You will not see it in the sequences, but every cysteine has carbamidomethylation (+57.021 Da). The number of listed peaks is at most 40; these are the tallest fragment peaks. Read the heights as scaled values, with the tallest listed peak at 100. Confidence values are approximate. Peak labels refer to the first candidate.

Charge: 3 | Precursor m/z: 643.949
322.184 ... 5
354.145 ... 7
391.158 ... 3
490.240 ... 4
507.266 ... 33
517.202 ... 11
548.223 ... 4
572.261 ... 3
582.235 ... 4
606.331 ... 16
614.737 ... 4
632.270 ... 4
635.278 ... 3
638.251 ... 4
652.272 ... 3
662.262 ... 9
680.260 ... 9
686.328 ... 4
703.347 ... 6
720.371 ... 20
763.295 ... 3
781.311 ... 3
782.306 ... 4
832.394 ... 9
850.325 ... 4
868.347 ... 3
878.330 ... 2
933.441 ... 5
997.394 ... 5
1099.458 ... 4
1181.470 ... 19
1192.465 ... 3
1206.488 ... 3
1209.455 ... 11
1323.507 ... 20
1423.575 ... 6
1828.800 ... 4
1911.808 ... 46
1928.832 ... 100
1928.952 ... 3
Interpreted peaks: 322.184 (y2); 507.266 (y4); 606.331 (y5); 703.347 (y6); 832.394 (y7); 933.441 (y8); 1828.800 (y15); 354.145 (b3); 517.202 (b4); 680.260 (b5); 781.311 (b6); 391.158 (b6++); 868.347 (b7); 997.394 (b8); 1423.575 (b12); 490.240 (y4-NH3); 686.328 (y6-NH3); 662.262 (b5-H2O); 763.295 (b6-H2O); 850.325 (b7-H2O); 1209.455 (b10-H2O); 652.272 (a5)
Peptide: TDHYYTSETEN[Ammonia-loss]VGQFR, 40%; another sequence or form, 60%

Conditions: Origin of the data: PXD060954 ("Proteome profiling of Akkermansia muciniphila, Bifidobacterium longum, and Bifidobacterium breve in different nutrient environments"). Species sampled: Akkermansia muciniphila ATCC BAA-835. Conditions of this sample: strain: ATCC BAA-835; treatment: monoculture; medium: BHI base medium; material: cell pellet; time: 24 h. The protease used was trypsin. Instrument = timsTOF Pro.